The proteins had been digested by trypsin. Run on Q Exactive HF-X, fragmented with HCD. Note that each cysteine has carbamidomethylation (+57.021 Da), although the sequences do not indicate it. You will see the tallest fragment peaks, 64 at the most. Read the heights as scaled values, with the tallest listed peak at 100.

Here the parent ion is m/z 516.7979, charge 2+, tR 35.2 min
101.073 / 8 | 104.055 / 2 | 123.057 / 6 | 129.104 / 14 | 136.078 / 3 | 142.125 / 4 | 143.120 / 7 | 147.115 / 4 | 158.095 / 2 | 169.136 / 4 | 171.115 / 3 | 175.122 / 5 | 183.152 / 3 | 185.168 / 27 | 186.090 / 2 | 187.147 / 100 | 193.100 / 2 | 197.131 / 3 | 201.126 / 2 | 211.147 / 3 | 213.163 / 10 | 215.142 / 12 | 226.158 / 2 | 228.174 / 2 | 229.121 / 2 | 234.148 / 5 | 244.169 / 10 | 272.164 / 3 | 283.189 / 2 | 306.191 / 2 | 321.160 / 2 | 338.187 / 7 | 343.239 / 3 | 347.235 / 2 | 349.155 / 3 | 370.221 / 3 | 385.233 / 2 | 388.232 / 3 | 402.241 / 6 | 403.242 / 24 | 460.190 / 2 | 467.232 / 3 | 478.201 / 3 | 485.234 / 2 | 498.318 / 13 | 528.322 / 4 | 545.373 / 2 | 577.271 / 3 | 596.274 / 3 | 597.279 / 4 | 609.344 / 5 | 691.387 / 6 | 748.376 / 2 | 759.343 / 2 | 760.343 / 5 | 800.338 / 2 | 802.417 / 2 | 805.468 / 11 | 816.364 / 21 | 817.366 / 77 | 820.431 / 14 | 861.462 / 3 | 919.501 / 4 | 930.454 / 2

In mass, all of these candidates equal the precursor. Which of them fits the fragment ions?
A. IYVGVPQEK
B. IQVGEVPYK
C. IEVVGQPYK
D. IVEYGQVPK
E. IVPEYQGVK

Option D. Matched b and y fragment ions: 2 for A, 2 for B, 3 for C, 8 for D and 4 for E.

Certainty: 0.99
Fragment matches: 147.115 -> y1 | 244.169 -> y2 | 343.239 -> y3 | 528.322 -> y5 | 691.387 -> y6 | 820.431 -> y7 | 919.501 -> y8 | 213.163 -> b2 | 129.104 -> y1-H2O | 226.158 -> y2-H2O | 802.417 -> y7-H2O | 185.168 -> a2 | 101.073 -> Q immonium | 136.078 -> Y immonium
Likely co-fragmented peptide: TIGYEEYR (2+, m/z 515.75): 175.122 -> y1 | 215.142 -> b2 | 272.164 -> b3 | 338.187 -> y2 | 467.232 -> y3 | 596.274 -> y4 | 759.343 -> y5 | 816.364 -> y6